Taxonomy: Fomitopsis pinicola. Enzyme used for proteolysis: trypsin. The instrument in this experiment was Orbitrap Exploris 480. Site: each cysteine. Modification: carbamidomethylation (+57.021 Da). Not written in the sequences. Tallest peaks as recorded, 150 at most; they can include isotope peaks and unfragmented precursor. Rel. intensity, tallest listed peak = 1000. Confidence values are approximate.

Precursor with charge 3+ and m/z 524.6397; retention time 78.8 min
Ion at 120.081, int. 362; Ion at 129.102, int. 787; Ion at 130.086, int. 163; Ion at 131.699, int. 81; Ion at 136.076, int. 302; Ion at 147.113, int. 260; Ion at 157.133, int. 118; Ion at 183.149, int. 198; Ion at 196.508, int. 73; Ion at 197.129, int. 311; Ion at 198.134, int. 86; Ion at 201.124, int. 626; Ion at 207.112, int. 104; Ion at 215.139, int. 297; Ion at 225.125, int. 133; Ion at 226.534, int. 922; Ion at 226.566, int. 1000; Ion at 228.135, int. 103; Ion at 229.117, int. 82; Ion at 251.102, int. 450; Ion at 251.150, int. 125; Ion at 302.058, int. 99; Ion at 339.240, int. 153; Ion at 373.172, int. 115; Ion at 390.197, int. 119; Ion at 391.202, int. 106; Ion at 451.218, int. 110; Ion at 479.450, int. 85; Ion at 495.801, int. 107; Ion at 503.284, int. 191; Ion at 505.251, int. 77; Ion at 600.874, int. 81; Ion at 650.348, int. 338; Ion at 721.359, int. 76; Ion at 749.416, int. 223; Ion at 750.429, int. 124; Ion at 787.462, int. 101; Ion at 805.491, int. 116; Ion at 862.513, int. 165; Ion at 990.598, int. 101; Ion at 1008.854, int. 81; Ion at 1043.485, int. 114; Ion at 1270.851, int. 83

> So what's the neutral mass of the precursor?
It is 1570.897 Da, since (m/z − 1.00728) × 3 gives that value.

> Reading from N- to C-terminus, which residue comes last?
Lysine, K.

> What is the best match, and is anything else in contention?
ELEPLKIVFLNEK
How sure: 99%
Close rivals: none

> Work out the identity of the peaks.
immonium F = 120.08, y(1)-18 = 129.10, y(1)-17 = 130.09, y(1) = 147.11, a(2) = 215.14, b(2)-18 = 225.13, internal-PLK = 339.24, y(3)-17 = 373.17, y(3) = 390.20, b(4)-18 = 451.22, y(8)^2+ = 495.80, y(4) = 503.28, y(10)^2+ = 600.87, y(5) = 650.35, y(6) = 749.42, b(7)-18 = 805.49, y(7) = 862.51, y(8) = 990.60

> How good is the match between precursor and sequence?
Compared with the calculated m/z (524.6396), the error amounts to +0.1 ppm.